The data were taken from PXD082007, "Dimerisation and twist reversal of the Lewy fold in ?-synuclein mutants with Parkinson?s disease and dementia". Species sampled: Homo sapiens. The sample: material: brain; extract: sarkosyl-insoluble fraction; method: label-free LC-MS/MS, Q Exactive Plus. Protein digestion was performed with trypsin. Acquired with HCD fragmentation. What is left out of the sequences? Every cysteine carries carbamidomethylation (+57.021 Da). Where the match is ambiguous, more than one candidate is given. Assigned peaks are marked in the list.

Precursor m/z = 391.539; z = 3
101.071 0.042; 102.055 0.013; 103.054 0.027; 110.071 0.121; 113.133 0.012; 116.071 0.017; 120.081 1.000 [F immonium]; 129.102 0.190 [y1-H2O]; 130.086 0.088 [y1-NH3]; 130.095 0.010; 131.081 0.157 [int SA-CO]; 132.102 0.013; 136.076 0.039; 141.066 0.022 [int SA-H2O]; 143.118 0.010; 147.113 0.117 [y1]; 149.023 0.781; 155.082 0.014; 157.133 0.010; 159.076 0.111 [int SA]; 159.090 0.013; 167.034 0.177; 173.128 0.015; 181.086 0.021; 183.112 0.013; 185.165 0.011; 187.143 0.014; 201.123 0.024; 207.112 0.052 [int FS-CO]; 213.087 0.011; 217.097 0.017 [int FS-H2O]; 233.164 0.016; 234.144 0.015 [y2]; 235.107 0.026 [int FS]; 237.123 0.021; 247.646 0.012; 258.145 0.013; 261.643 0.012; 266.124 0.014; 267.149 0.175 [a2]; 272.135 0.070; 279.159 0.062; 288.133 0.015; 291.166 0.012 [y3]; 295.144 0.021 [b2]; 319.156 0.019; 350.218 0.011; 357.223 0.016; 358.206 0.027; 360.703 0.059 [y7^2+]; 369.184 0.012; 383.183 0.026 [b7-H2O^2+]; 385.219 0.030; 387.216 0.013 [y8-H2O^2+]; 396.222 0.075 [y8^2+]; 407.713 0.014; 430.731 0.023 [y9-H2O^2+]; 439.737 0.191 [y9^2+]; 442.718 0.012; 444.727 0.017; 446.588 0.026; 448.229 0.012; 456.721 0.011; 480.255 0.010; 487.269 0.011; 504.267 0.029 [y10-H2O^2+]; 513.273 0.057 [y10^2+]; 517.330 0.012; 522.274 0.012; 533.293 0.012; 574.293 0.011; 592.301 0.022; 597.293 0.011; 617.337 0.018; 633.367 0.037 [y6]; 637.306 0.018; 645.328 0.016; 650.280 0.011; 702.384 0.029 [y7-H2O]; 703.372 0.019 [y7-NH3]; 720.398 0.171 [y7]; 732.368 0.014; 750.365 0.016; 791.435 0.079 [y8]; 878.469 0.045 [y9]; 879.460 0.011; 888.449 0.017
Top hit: FFSASSRVGSK - 99%
Modifications: none | Calculated monoisotopic mass: 1171.5986 Da | Intensity explained: 58% | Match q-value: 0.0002 | Organism: Homo sapiens | Order taken from the database: S6-V8